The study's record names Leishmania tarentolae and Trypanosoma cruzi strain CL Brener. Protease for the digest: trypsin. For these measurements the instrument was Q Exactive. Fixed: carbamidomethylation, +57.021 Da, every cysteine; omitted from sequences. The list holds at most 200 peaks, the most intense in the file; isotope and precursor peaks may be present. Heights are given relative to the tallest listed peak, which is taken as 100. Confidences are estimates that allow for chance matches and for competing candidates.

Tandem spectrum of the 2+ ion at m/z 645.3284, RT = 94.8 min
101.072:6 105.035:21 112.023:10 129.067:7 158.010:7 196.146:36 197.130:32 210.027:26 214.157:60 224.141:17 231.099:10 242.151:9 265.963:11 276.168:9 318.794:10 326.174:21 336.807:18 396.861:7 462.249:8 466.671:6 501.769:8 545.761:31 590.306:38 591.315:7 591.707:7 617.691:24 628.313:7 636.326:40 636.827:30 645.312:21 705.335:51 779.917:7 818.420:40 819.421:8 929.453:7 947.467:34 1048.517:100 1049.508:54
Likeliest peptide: QITEIDQWTR [99%]
Modifications: none
Formula: C56H88N16O19
Intensity explained: 59%
Cleavages seen: 7 of 9
Precursor neutral mass: 1288.642 Da
Stretches of unproven order: Q1-I2, T9-R10
Explained peaks: 1048.517 y8, 214.157 a2, 705.335 y5, 818.420 y6, 636.326 precursor-H2O^2, 590.306 y4, 947.467 y7, 636.827 precursor-H2O^2 M+1, 326.174 b3-NH3, 224.141 b2-H2O, 231.099 int. TE, 276.168 y2, 242.151 b2, 819.421 y6 M+1, 462.249 y3, 591.315 y4 M+1, 929.453 y7-H2O, 101.072 a1